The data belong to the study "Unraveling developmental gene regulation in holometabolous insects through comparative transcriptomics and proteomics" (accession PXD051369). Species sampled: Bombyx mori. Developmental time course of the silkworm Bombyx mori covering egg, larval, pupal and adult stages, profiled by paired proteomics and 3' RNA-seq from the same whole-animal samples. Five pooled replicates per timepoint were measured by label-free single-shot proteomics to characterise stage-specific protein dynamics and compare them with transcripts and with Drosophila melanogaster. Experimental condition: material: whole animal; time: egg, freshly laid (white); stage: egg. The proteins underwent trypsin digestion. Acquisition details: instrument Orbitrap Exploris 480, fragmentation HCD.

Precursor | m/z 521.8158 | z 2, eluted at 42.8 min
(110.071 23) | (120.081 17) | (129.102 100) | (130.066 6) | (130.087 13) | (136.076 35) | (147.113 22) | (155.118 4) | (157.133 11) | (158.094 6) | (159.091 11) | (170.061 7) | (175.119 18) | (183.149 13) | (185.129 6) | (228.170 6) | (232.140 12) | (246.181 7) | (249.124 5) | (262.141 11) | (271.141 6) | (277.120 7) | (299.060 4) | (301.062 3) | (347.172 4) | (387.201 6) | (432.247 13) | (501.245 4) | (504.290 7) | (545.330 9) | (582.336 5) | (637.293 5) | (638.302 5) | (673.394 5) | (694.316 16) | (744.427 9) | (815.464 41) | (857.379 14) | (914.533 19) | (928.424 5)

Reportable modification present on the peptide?
No.

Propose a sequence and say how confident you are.
1. KVAAQLGLDK (near certain)

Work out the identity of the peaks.
129.102 → y1-H2O
130.087 → y1-NH3
147.113 → y1
228.170 → b2
262.141 → y2
271.141 → internal AAQ
432.247 → y4
545.330 → y5
673.394 → y6
744.427 → y7
815.464 → y8
914.533 → y9

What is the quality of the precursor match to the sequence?
Calculated m/z: 521.8164; error: -1.1 ppm.